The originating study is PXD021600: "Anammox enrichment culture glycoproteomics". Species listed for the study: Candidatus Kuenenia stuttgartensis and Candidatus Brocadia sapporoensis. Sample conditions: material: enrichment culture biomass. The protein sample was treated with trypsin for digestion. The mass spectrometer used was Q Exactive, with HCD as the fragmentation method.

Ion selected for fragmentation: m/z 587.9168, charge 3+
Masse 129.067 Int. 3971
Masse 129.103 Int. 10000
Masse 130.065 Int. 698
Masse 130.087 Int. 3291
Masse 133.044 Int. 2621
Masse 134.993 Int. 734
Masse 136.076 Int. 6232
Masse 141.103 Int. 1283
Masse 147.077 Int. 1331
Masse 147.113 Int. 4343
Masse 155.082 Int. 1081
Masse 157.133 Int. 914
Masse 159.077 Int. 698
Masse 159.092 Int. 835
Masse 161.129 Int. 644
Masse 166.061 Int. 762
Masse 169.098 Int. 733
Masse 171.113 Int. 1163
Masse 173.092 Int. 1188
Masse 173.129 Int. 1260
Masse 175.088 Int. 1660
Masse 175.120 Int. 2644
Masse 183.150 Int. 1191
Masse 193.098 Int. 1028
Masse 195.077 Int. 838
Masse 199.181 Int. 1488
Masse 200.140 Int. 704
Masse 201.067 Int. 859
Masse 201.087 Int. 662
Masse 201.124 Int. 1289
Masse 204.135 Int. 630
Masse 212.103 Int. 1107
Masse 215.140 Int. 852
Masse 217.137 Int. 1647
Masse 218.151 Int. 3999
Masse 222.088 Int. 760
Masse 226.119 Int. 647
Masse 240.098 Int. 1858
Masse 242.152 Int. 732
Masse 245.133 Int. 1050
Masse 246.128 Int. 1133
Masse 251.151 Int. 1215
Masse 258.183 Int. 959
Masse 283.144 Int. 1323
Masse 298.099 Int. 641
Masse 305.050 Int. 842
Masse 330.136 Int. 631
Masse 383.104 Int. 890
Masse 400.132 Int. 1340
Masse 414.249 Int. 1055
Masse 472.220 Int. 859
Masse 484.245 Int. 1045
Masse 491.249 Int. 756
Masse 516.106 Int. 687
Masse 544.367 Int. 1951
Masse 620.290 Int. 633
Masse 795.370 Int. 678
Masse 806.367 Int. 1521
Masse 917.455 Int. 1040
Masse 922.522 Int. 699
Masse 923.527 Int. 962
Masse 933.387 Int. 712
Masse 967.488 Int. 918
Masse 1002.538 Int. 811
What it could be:
  EQC[+57.0215]LQC[+57.0215]HWESADAK (0.90)
Modified residues: carbamidomethylation on C3 and carbamidomethylation on C6
Elemental formula: C72H108N22O26S2
Peak labels: y1+ +K 147.113 | y2+ +A 218.151 | y5+ +SAD 491.249 | y5++ 246.128 | y6+ +E 620.290 | y7+ +W 806.367 | y8++ +H 472.220 | y1-H2O+ 129.103 | y1-NH3+ 130.087 | y2-H2O+ 200.140 | y2-NH3+ 201.124 | b2-H2O+ 240.098 | b3-H2O+ 400.132 | imm C(cam) 133.044 | imm W 159.092